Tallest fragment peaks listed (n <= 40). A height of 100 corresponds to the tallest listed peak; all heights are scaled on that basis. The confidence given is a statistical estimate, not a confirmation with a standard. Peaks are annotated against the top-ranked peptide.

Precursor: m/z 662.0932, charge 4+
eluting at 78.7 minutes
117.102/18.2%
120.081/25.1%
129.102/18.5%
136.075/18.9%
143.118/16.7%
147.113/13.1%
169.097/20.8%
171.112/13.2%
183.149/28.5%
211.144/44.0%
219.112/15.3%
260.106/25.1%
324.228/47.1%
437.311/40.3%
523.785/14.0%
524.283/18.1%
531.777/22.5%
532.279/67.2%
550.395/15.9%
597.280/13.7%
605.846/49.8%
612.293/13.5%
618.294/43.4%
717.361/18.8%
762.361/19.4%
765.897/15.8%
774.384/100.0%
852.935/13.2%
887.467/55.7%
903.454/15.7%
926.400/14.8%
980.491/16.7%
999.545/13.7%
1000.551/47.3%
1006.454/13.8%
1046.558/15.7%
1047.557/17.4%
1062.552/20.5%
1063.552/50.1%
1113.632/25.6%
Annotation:
* 765.90 = y(13)++
* 980.49 = y(17)++
* 171.11 = b(2)+
* 1063.55 = y(19)-H2O++
* 143.12 = a(2)+
* 120.08 = imm. F
Peptide matches:
- VATETAIENSVTVFHIESDEIKGR 60%
- IQELDAAVTGLSTDKEVLTAENEAK 10%
Precursor neutral mass: 2644.344 Da
Probably mixed in: IPILLGVGGNNTR (2+), giving b(2)+ 211.14, b(3)+ 324.23, b(4)+ 437.31, b(5)+ 550.40, y(6)+ 618.29, y(7)+ 717.36, y(8)+ 774.38, y(9)+ 887.47, y(10)+ 1000.55, y(11)+ 1113.63

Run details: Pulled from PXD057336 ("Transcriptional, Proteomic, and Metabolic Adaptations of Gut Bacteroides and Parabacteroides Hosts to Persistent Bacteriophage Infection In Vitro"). The enzyme used for digestion was trypsin. Run on Orbitrap Exploris 480, fragmented with HCD.